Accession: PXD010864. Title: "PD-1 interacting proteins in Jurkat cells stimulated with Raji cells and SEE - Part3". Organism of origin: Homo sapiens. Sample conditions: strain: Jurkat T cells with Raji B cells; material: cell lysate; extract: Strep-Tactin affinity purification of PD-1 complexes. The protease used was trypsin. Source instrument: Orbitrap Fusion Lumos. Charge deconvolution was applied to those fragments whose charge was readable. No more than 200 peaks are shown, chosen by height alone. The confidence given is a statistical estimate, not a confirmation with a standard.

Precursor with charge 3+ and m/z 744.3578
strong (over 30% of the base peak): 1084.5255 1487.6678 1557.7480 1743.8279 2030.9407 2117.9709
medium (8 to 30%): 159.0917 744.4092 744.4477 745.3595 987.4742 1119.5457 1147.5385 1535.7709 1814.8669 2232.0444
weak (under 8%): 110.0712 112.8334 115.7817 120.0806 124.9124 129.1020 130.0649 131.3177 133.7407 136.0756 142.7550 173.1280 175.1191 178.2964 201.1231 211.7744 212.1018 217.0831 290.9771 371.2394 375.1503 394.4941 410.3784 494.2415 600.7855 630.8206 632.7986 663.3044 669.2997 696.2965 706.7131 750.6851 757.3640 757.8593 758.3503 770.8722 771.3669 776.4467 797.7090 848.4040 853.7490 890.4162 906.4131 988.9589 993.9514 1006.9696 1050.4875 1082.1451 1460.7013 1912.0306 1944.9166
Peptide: no peptide assigned